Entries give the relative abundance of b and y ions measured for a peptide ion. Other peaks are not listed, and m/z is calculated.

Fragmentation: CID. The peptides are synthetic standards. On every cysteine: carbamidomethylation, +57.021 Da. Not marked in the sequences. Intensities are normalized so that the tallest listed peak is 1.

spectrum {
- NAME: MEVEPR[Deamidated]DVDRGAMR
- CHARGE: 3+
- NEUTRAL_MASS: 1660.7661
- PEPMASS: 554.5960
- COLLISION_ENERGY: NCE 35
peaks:
productMz:261.090, ab:0.17, id:b2
productMz:360.159, ab:0.05, id:b3
productMz:402.711, ab:0.02, id:y7++
productMz:460.224, ab:0.01, id:y8++
productMz:489.201, ab:0.07, id:b4
productMz:536.734, ab:0.02, id:b9++
productMz:538.767, ab:0.05, id:y9++
productMz:587.293, ab:0.39, id:y10++
productMz:590.319, ab:0.01, id:y5
productMz:643.296, ab:0.06, id:b11++
productMz:651.815, ab:0.25, id:y11++
productMz:701.349, ab:1.00, id:y12++
productMz:744.334, ab:0.02, id:b13++
productMz:765.870, ab:0.21, id:y13++
}

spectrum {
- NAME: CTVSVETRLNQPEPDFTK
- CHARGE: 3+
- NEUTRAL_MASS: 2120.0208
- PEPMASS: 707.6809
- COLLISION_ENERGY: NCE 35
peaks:
productMz:262.086, ab:0.05, id:b2
productMz:361.154, ab:0.08, id:b3
productMz:395.229, ab:0.03, id:y3
productMz:417.206, ab:0.09, id:y7++
productMz:448.186, ab:0.03, id:b4
productMz:467.227, ab:0.03, id:b8++
productMz:481.235, ab:0.01, id:y8++
productMz:510.256, ab:0.02, id:y4
productMz:523.769, ab:0.01, id:b9++
productMz:538.256, ab:0.01, id:y9++
productMz:547.254, ab:0.02, id:b5
productMz:580.790, ab:0.07, id:b10++
productMz:594.798, ab:0.03, id:y10++
productMz:607.309, ab:0.09, id:y5
productMz:644.819, ab:0.28, id:b11++
productMz:672.849, ab:0.06, id:y11++
productMz:676.297, ab:0.03, id:b6
productMz:693.346, ab:0.04, id:b12++
productMz:723.373, ab:0.17, id:y12++
productMz:736.351, ab:0.01, id:y6
productMz:757.867, ab:0.03, id:b13++
productMz:787.894, ab:0.46, id:y13++
productMz:833.404, ab:0.38, id:y7
productMz:837.428, ab:0.24, id:y14++
productMz:880.944, ab:1.00, id:y15++
productMz:930.479, ab:0.88, id:y16++
productMz:933.446, ab:0.02, id:b8
productMz:937.441, ab:0.02, id:b16++
productMz:961.463, ab:0.02, id:y8
productMz:981.002, ab:0.05, id:y17++
productMz:987.965, ab:0.02, id:b17++
productMz:1046.530, ab:0.02, id:b9
productMz:1075.505, ab:0.03, id:y9
productMz:1160.573, ab:0.02, id:b10
productMz:1288.631, ab:0.04, id:b11
}

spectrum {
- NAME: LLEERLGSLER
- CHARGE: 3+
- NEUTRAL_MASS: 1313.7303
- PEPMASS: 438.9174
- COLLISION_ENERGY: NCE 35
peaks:
productMz:227.175, ab:0.10, id:b2
productMz:356.218, ab:0.01, id:b3
productMz:480.267, ab:0.06, id:y8++
productMz:544.788, ab:1.00, id:y9++
productMz:561.299, ab:0.01, id:y5
productMz:601.330, ab:0.15, id:y10++
}

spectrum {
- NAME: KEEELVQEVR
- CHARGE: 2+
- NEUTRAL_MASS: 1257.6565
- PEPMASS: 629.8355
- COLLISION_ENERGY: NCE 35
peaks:
productMz:258.145, ab:0.10, id:b2
productMz:274.187, ab:0.50, id:y2
productMz:372.224, ab:0.14, id:y6++
productMz:387.187, ab:0.06, id:b3
productMz:403.230, ab:0.14, id:y3
productMz:436.745, ab:0.04, id:y7++
productMz:493.245, ab:0.03, id:b8++
productMz:501.267, ab:0.06, id:y8++
productMz:516.230, ab:0.10, id:b4
productMz:531.289, ab:0.49, id:y4
productMz:542.780, ab:0.02, id:b9++
productMz:565.788, ab:0.04, id:y9++
productMz:728.383, ab:0.28, id:b6
productMz:743.441, ab:0.43, id:y6
productMz:856.441, ab:0.10, id:b7
productMz:872.484, ab:0.39, id:y7
productMz:985.484, ab:0.53, id:b8
productMz:1001.526, ab:0.84, id:y8
productMz:1084.552, ab:0.12, id:b9
productMz:1130.569, ab:1.00, id:y9
}

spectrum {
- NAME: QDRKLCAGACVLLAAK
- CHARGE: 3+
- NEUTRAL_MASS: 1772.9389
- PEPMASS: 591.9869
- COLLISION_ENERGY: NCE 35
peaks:
productMz:200.601, ab:0.07, id:b3++
productMz:201.639, ab:0.03, id:y4++
productMz:218.150, ab:0.24, id:y2
productMz:244.093, ab:0.06, id:b2
productMz:258.181, ab:0.02, id:y5++
productMz:289.187, ab:0.44, id:y3
productMz:307.715, ab:0.02, id:y6++
productMz:321.190, ab:0.08, id:b5++
productMz:387.731, ab:0.20, id:y7++
productMz:400.194, ab:0.14, id:b3
productMz:401.205, ab:0.15, id:b6++
productMz:402.271, ab:0.36, id:y4
productMz:423.249, ab:0.08, id:y8++
productMz:436.724, ab:0.11, id:b7++
productMz:451.760, ab:0.07, id:y9++
productMz:465.235, ab:0.10, id:b8++
productMz:487.279, ab:0.09, id:y10++
productMz:500.753, ab:0.17, id:b9++
productMz:515.355, ab:0.63, id:y5
productMz:528.289, ab:0.18, id:b4
productMz:567.294, ab:0.24, id:y11++
productMz:580.769, ab:0.86, id:b10++
productMz:614.424, ab:0.53, id:y6
productMz:623.836, ab:0.16, id:y12++
productMz:630.303, ab:0.59, id:b11++
productMz:641.373, ab:0.24, id:b5
productMz:686.845, ab:0.57, id:b12++
productMz:687.883, ab:0.52, id:y13++
productMz:743.387, ab:0.59, id:b13++
productMz:765.934, ab:0.52, id:y14++
productMz:774.454, ab:1.00, id:y7
productMz:778.905, ab:0.54, id:b14++
productMz:801.404, ab:0.15, id:b6
productMz:814.424, ab:0.62, id:b15++
productMz:823.447, ab:0.13, id:y15++
productMz:845.491, ab:0.41, id:y8
productMz:872.441, ab:0.10, id:b7
productMz:902.513, ab:0.79, id:y9
productMz:929.462, ab:0.06, id:b8
productMz:973.550, ab:0.43, id:y10
productMz:1000.499, ab:0.09, id:b9
productMz:1133.581, ab:0.06, id:y11
}

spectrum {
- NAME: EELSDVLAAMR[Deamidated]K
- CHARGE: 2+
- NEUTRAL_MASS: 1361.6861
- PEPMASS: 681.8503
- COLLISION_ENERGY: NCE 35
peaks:
productMz:259.092, ab:0.08, id:b2
productMz:304.198, ab:0.09, id:y2
productMz:372.177, ab:0.06, id:b3
productMz:395.236, ab:0.01, id:y7++
productMz:435.238, ab:0.48, id:y3
productMz:459.209, ab:0.04, id:b4
productMz:496.266, ab:0.01, id:y9++
productMz:506.276, ab:0.62, id:y4
productMz:552.808, ab:0.08, id:y10++
productMz:574.235, ab:0.07, id:b5
productMz:577.313, ab:0.80, id:y5
productMz:608.798, ab:0.03, id:b11++
productMz:617.329, ab:0.01, id:y11++
productMz:673.304, ab:1.00, id:b6
productMz:690.397, ab:0.62, id:y6
productMz:786.388, ab:0.19, id:b7
productMz:789.465, ab:0.37, id:y7
productMz:857.425, ab:0.24, id:b8
productMz:904.492, ab:0.21, id:y8
productMz:928.462, ab:0.23, id:b9
productMz:991.524, ab:0.34, id:y9
productMz:1059.503, ab:0.13, id:b10
productMz:1104.608, ab:0.19, id:y10
productMz:1216.588, ab:0.11, id:b11
}

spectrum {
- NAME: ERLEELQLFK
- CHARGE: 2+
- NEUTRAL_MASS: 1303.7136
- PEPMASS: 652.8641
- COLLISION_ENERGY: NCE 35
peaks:
productMz:286.151, ab:0.05, id:b2
productMz:294.181, ab:0.28, id:y2
productMz:385.706, ab:0.03, id:b6++
productMz:389.229, ab:0.02, id:y6++
productMz:399.235, ab:0.04, id:b3
productMz:407.265, ab:0.20, id:y3
productMz:449.735, ab:0.10, id:b7++
productMz:506.277, ab:0.12, id:b8++
productMz:510.292, ab:0.03, id:y8++
productMz:528.278, ab:0.18, id:b4
productMz:535.324, ab:0.07, id:y4
productMz:579.811, ab:0.04, id:b9++
productMz:588.343, ab:1.00, id:y9++
productMz:657.320, ab:0.19, id:b5
productMz:770.404, ab:0.18, id:b6
productMz:777.451, ab:0.15, id:y6
productMz:898.463, ab:0.64, id:b7
productMz:906.493, ab:0.05, id:y7
productMz:1011.547, ab:0.87, id:b8
productMz:1019.577, ab:0.14, id:y8
productMz:1158.615, ab:0.51, id:b9
}

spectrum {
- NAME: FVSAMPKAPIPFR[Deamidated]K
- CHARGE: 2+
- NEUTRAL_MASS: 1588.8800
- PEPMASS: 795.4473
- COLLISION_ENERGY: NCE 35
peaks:
productMz:247.144, ab:0.02, id:b2
productMz:304.198, ab:0.04, id:y2
productMz:334.176, ab:0.03, id:b3
productMz:405.213, ab:0.08, id:b4
productMz:451.266, ab:0.02, id:y3
productMz:479.298, ab:0.02, id:y8++
productMz:521.791, ab:0.03, id:b10++
productMz:527.824, ab:0.07, id:y9++
productMz:536.254, ab:0.23, id:b5
productMz:548.319, ab:0.50, id:y4
productMz:570.318, ab:0.02, id:b11++
productMz:593.344, ab:0.05, id:y10++
productMz:628.863, ab:0.04, id:y11++
productMz:633.307, ab:0.02, id:b6
productMz:643.852, ab:0.02, id:b12++
productMz:672.379, ab:0.29, id:y12++
productMz:721.913, ab:0.02, id:y13++
productMz:722.394, ab:0.07, id:b13++
productMz:758.456, ab:0.17, id:y6
productMz:761.401, ab:0.06, id:b7
productMz:829.493, ab:0.11, id:y7
productMz:832.439, ab:0.13, id:b8
productMz:929.491, ab:0.01, id:b9
productMz:957.588, ab:0.04, id:y8
productMz:1042.575, ab:1.00, id:b10
productMz:1054.641, ab:0.88, id:y9
productMz:1139.628, ab:0.01, id:b11
productMz:1185.681, ab:0.08, id:y10
productMz:1256.718, ab:0.03, id:y11
productMz:1286.697, ab:0.08, id:b12
productMz:1343.750, ab:0.05, id:y12
productMz:1443.782, ab:0.03, id:b13
}

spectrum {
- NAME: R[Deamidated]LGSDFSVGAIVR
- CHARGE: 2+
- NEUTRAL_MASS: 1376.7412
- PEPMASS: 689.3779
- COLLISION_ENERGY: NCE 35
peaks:
productMz:271.176, ab:0.10, id:b2
productMz:274.187, ab:0.26, id:y2
productMz:307.703, ab:0.01, id:y6++
productMz:328.198, ab:0.05, id:b3
productMz:351.219, ab:0.01, id:y7++
productMz:387.271, ab:0.35, id:y3
productMz:415.230, ab:0.05, id:b4
productMz:424.753, ab:0.02, id:y8++
productMz:458.309, ab:0.16, id:y4
productMz:460.727, ab:0.01, id:b9++
productMz:482.267, ab:0.03, id:y9++
productMz:496.246, ab:0.03, id:b10++
productMz:515.330, ab:0.99, id:y5
productMz:525.783, ab:0.07, id:y10++
productMz:530.257, ab:0.13, id:b5
productMz:552.788, ab:0.03, id:b11++
productMz:554.293, ab:0.43, id:y11++
productMz:602.322, ab:0.09, id:b12++
productMz:610.835, ab:0.38, id:y12++
productMz:614.398, ab:0.36, id:y6
productMz:677.325, ab:0.18, id:b6
productMz:701.430, ab:1.00, id:y7
productMz:764.357, ab:0.02, id:b7
productMz:848.499, ab:0.53, id:y8
productMz:863.426, ab:0.07, id:b8
productMz:920.447, ab:0.06, id:b9
productMz:963.526, ab:0.59, id:y9
productMz:991.484, ab:0.08, id:b10
productMz:1050.558, ab:0.17, id:y10
productMz:1104.568, ab:0.04, id:b11
productMz:1107.579, ab:0.68, id:y11
productMz:1203.637, ab:0.05, id:b12
productMz:1220.663, ab:0.03, id:y12
}

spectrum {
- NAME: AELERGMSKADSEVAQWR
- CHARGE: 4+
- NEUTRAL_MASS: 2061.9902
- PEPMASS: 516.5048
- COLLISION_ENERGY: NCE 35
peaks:
productMz:175.119, ab:0.01, id:y1
productMz:201.087, ab:0.07, id:b2
productMz:245.132, ab:0.03, id:y3++
productMz:280.651, ab:0.13, id:y4++
productMz:330.185, ab:0.10, id:y5++
productMz:361.198, ab:0.15, id:y2
productMz:468.886, ab:0.19, id:b13+++
productMz:489.257, ab:0.34, id:y3
productMz:495.736, ab:0.03, id:y8++
productMz:501.755, ab:0.28, id:b9++
productMz:525.587, ab:0.12, id:b15+++
productMz:531.254, ab:0.01, id:y9++
productMz:540.935, ab:0.01, id:y14+++
productMz:560.294, ab:0.42, id:y4
productMz:568.274, ab:0.06, id:b16+++
productMz:583.949, ab:0.09, id:y15+++
productMz:594.788, ab:0.01, id:b11++
productMz:595.302, ab:0.02, id:y10++
productMz:621.644, ab:0.99, id:y16+++
productMz:630.300, ab:0.03, id:b17+++
productMz:638.818, ab:0.03, id:y11++
productMz:659.362, ab:0.08, id:y5
productMz:664.658, ab:0.05, id:y17+++
productMz:702.825, ab:1.00, id:b13++
productMz:704.338, ab:0.25, id:y12++
productMz:752.359, ab:0.66, id:b14++
productMz:787.377, ab:0.06, id:b7
productMz:788.405, ab:0.06, id:y6
productMz:851.907, ab:0.02, id:b16++
productMz:874.409, ab:0.01, id:b8
}